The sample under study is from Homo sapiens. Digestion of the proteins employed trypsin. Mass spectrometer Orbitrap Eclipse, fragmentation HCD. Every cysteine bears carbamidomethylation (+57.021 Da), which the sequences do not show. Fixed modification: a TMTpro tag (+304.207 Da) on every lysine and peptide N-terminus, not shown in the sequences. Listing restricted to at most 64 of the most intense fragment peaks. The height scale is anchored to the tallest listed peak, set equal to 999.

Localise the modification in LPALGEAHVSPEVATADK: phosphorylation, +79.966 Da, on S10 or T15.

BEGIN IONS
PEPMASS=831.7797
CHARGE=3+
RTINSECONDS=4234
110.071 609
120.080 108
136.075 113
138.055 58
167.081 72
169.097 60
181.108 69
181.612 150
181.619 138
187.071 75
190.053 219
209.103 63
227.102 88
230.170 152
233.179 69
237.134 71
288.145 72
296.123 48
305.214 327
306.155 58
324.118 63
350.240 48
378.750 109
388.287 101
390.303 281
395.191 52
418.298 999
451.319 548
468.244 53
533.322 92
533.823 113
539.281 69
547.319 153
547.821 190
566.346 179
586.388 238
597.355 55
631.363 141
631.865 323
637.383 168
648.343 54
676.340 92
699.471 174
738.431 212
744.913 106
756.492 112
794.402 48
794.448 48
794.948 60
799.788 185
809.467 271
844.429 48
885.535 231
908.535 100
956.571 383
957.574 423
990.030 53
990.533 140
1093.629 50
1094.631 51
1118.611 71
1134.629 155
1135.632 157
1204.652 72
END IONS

The residue carrying it is S10: LPALGEAHVS[+79.9663]PEVATADK. On the basis of y4 at 738.431, y5 at 809.467 and y8 at 1134.629, the site that fits is S10, not T15.

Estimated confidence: almost certain
Explained peaks: 110.07 is Imm-H | 169.10 is internal PA | 181.11 is internal AH-CO | 187.07 is internal GE | 209.10 is internal AH | 227.10 is internal PE | 237.13 is internal HV | 305.21 is intact tag | 390.30 is a1 | 418.30 is b1 | 451.32 is y1 | 468.24 is internal PALGE | 539.28 is internal PALGEA | 547.32 is b8^2+ | 547.82 is b8^2+ isotope | 566.35 is y2 | 586.39 is b3 | 631.36 is b10-H3PO4^2+ | 637.38 is y3 | 699.47 is b4 | 738.43 is y4 | 756.49 is b5 | 809.47 is y5 | 885.54 is b6 | 908.54 is y6 | 956.57 is b7 | 957.57 is b7 isotope | 1093.63 is b8 | 1094.63 is b8 isotope | 1134.63 is y8 | 1135.63 is y8 isotope